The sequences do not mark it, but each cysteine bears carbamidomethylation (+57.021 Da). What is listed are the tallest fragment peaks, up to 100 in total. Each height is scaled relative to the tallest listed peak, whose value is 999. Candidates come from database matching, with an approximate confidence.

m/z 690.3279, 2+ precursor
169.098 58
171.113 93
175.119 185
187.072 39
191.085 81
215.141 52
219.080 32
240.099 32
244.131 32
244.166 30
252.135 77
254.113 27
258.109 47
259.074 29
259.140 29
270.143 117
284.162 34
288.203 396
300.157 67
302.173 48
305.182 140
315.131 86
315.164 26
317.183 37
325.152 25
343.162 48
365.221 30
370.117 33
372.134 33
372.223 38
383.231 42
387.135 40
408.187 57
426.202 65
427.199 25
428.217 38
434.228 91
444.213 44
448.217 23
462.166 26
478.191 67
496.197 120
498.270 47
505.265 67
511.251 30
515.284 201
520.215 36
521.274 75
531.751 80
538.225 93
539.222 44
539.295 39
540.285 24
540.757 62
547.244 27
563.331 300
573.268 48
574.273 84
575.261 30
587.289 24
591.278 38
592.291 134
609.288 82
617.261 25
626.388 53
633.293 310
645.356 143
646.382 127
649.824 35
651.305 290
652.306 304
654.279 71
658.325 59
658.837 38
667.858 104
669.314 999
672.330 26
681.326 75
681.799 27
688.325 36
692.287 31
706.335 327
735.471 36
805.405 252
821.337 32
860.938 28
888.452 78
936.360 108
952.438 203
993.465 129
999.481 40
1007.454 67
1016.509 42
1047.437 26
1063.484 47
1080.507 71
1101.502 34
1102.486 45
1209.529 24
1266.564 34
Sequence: LGEQM(ox)VNSAEGTK
How sure: 99%
Close rivals: none
Explained intensity: 26%; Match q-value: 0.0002; Observed mass: 1378.641 Da; Order taken from the database: G11-K13
Ion assignments: 305.18: y3, 434.23: y4, 505.27: y5, 592.29: y6, 706.34: y7, 805.41: y8, 952.44: y9, 1080.51: y10, 540.76: y10 2+, 1209.53: y11, 1266.56: y12, 171.11: b2, 300.16: b3, 428.22: b4, 575.26: b5, 574.27: y6-H2O, 688.33: y7-H2O, 1063.48: y10-NH3, 531.75: y10-H2O 2+, 511.25: b5-CH4SO, 658.33: p-CH4SO 2+, 681.33: p-H2O 2+, 240.10: int(AEG-H2O), 258.11: int(AEG), 315.13: int(GEQ), 462.17: int(GEQM(ox))

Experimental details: Sample from Nicotiana benthamiana. The sample: material: leaf; treatment: biotin labelling; time: 2 h; extract: streptavidin enrichment of biotinylated proteins. Digestion protease: trypsin. Spectra from Q Exactive, fragmentation method HCD.